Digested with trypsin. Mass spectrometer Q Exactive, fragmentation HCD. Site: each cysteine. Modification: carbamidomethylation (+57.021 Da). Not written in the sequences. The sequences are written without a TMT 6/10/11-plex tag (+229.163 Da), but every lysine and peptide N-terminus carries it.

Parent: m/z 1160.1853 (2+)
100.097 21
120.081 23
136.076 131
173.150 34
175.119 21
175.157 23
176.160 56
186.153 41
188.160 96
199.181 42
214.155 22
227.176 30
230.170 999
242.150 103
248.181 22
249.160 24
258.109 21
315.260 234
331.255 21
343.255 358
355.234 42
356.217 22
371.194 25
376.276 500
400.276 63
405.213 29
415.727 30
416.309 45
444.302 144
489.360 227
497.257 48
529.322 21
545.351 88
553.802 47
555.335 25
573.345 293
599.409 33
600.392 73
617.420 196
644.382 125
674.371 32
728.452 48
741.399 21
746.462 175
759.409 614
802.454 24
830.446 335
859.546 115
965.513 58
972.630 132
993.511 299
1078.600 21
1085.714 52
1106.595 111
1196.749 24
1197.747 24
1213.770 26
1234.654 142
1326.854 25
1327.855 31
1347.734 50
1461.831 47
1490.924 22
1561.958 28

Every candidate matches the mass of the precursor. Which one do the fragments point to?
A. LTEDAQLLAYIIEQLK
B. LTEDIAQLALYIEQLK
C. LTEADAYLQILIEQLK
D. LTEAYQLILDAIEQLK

Selected: C, LTEADAYLQILIEQLK.

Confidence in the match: 0.99
What each peak is:
* 376.276 = y1
* 489.360 = y2
* 617.420 = y3
* 746.462 = y4
* 859.546 = y5
* 972.630 = y6
* 1085.714 = y7
* 1213.770 = y8
* 1326.854 = y9
* 343.255 = b1
* 444.302 = b2
* 573.345 = b3
* 644.382 = b4
* 759.409 = b5
* 830.446 = b6
* 993.511 = b7
* 1106.595 = b8
* 1234.654 = b9
* 1347.734 = b10
* 599.409 = y3-18
* 600.392 = y3-17
* 728.452 = y4-18
* 1196.749 = y8-17
* 555.335 = b3-18
* 741.399 = b5-18
* 315.260 = a1
* 416.309 = a2
* 545.351 = a3
* 802.454 = a6
* 965.513 = a7
* 1078.600 = a8
* 199.181 = internal IL-28
* 214.155 = internal LQ-28
* 227.176 = internal IL
* 242.150 = internal LQ
* 258.109 = internal EQ
* 355.234 = internal LQI
* 356.217 = internal LIE
* 371.194 = internal IEQ
* 405.213 = internal YLQ
* 136.076 = Y immonium
* 230.170 = tag ion
* 1197.747 = y8-17 13C
* 1327.855 = y9 13C